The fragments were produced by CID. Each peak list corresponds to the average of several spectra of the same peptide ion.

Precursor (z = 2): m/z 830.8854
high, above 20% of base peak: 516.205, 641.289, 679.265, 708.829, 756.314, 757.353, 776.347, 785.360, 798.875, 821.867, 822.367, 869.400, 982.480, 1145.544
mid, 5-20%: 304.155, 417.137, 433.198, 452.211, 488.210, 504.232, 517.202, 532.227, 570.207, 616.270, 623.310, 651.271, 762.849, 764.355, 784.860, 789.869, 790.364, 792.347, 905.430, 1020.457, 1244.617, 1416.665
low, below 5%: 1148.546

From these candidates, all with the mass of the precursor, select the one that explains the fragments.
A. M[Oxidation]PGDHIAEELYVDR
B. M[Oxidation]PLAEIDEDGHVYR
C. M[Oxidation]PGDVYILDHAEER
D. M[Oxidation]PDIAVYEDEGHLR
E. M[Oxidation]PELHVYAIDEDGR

Candidate C. Match counts for b and y ions: 5 for A, 3 for B, 18 for C, 3 for D and 3 for E.

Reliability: near certain
Fragment ions:
798.88	precursor-64^2
869.40	y7
822.37	precursor-17^2
641.29	y5
821.87	precursor-18^2
756.31	y6
982.48	y8
1145.54	y9
516.21	b5
757.35	y13^2
679.27	b6
708.83	y12^2
488.21	a5
504.23	y4
792.35	b7
1244.62	y10
417.14	b4
651.27	a6
433.20	y3
905.43	b8
517.20	b5 iso1
452.21	b5-64
1020.46	b9
764.36	a7
1416.67	y12
532.23	internal PGDVY
304.16	y2